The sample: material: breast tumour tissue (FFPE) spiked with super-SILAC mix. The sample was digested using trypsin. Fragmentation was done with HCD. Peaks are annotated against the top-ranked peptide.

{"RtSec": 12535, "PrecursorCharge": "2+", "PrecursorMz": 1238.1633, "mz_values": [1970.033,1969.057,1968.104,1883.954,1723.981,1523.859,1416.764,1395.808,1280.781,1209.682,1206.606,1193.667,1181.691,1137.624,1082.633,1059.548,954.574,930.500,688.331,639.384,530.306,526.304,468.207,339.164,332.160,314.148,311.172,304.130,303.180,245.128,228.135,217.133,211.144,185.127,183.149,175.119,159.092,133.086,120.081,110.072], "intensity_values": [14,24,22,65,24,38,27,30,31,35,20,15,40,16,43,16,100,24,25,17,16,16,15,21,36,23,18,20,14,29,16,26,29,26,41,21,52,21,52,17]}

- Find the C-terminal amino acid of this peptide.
  R, arginine.

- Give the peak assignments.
  954.574	y8
159.092	imm. W
120.081	imm. F
1082.633	y9
183.149	internal PL-CO
1181.691	y10
1523.859	y13
332.160	internal PFS
1280.781	y11
1395.808	y12
211.144	internal PL
245.128	internal PF
217.133	internal PF-CO
688.331	internal PFSIQD
1723.981	y15
1968.104	y17
175.119	y1
304.130	b3-H2O
530.306	y4
228.135	internal VQ
303.180	y2

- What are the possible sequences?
  FSSWPFSIQDVVQPLTLQVQR
Conf.: very high, 99%